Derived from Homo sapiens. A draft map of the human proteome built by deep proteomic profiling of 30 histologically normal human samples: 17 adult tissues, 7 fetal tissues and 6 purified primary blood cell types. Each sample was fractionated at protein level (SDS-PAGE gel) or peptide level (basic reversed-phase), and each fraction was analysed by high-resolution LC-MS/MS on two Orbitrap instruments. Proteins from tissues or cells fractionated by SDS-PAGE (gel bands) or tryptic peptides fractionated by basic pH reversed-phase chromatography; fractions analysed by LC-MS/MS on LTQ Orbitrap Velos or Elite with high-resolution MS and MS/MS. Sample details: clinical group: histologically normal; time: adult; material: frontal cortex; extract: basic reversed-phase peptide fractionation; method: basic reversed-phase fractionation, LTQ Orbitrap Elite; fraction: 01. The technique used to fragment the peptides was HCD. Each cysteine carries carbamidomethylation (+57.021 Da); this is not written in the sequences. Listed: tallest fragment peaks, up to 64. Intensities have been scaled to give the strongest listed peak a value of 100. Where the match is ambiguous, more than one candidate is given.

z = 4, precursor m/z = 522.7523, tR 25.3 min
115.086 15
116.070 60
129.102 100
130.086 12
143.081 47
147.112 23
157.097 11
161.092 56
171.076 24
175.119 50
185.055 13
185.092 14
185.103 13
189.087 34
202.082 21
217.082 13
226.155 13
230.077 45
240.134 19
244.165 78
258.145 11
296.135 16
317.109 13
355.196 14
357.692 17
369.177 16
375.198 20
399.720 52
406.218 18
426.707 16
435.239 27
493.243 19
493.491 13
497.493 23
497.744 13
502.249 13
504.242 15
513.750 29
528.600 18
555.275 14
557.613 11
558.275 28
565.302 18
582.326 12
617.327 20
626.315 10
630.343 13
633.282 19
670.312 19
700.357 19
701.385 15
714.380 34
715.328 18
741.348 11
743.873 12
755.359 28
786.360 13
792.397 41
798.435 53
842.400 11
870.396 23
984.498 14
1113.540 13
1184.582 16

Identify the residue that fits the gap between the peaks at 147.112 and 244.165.
The gap comes to 97.053. The residue that fits is proline (P), residue mass 97.053.

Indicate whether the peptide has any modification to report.
No, nothing to report.

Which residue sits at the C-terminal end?
K, that is, lysine.

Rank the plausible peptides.
STDNSPSSKAEDAPAKEEPK (prob. 0.90)

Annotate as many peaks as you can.
m/z 129.102: y1-18
m/z 130.086: y1-17
m/z 147.112: y1
m/z 161.092: a2
m/z 171.076: b2-18
m/z 189.087: b2
m/z 226.155: y2-18
m/z 240.134: internal APA
m/z 244.165: y2
m/z 317.109: internal DNS
m/z 355.196: y3-18
m/z 399.720: y7(2+)
m/z 435.239: y8(2+)
m/z 502.249: y4
m/z 528.600: y15(3+)
m/z 555.275: internal PAKEE
m/z 557.613: y16(3+)
m/z 630.343: y5
m/z 700.357: y13(2+)
m/z 701.385: y6
m/z 743.873: y14(2+)
m/z 792.397: y15(2+)
m/z 798.435: y7
m/z 984.498: y9
m/z 1113.540: y10
m/z 1184.582: y11

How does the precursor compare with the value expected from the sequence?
+7.0 ppm, based on a calculated m/z of 522.7486.

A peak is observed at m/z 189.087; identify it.
What appears at m/z 189.087 is b2, namely the first 2 residues (ST), charge 1+.

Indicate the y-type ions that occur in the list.
y1, y2, y4, y5, y6, y7, y8, y9, y10, y11, y13, y14, y15 and y16.